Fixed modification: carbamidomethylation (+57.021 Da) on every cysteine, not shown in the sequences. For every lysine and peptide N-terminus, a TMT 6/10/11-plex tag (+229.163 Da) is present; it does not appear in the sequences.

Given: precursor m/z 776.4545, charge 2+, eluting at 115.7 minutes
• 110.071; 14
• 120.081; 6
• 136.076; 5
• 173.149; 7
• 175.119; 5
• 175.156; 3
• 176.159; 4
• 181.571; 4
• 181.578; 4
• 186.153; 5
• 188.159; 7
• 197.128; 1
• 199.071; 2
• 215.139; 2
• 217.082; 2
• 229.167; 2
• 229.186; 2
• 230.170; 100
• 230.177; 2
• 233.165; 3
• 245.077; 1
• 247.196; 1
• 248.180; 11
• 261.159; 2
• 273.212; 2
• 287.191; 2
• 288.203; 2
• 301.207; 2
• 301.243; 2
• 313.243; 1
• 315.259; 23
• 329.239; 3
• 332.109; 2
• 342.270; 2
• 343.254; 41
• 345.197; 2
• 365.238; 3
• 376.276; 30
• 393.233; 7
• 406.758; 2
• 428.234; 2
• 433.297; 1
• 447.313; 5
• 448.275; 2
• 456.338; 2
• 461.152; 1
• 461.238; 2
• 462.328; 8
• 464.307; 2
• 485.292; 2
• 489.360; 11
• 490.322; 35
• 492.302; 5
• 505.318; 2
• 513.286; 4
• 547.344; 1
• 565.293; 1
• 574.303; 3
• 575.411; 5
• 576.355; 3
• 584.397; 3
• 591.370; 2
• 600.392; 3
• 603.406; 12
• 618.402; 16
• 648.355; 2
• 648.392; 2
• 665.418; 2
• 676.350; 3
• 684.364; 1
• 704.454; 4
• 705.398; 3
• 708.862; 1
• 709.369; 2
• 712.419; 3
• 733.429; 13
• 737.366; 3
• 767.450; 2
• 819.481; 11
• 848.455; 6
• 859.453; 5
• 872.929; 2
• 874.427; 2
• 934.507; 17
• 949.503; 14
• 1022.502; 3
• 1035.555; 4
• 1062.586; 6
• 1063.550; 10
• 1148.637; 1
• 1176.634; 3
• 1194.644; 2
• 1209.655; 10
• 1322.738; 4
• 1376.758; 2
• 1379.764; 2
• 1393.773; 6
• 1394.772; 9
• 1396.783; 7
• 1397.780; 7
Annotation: F immonium = 120.081; internal IT-H2O = 197.128; internal TD-H2O = 199.071; internal IT = 215.139; internal TD = 217.082; cleaved tag = 230.170; internal FI-CO = 233.165; internal DE = 245.077; internal FI = 261.159; a1 = 315.259; internal TDD = 332.109; b1 = 343.254; y1 = 376.276; internal TDDE = 461.152; a2 = 462.328; y2 = 489.360; b2 = 490.322; a3 = 575.411; y3-H2O = 600.392; b3 = 603.406; y3 = 618.402; b4 = 704.454; y4 = 733.429; precursor-H2O++ = 767.450; b5 = 819.481; y5 = 848.455; b6 = 934.507; y6 = 949.503; a7 = 1035.555; y7 = 1062.586; b7 = 1063.550; a8 = 1148.637; b8 = 1176.634; y8 = 1209.655
Top candidate: LFITDDELK 99%
Modified residues: only the fixed ones
Molecular formula: C66[13C]8H120N12[15N]2O21
Calculated mass: 1550.8962 Da
Matched intensity: 65%
Backbone bonds with an ion: 8 of 8
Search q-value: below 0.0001
From protein: Transient receptor potential cation channel subfamily M member 3 (Trpm3, J9SQF3)
Species: Mus musculus
Neutral mass: 1550.894 Da

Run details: Sample organism: Mus musculus. Sample conditions: strain: C57BL/6J background; material: hippocampus; time: postnatal day 20; extract: total proteome (phospho-enrichment flow-through), high-pH reversed-phase fraction; tmt mix: 5 control and 5 Ndr1/2 double knockout hippocampi; fraction: high-pH fraction 4. Enzyme used for proteolysis: trypsin. For these measurements the instrument was Orbitrap Eclipse and fragmentation was done by HCD.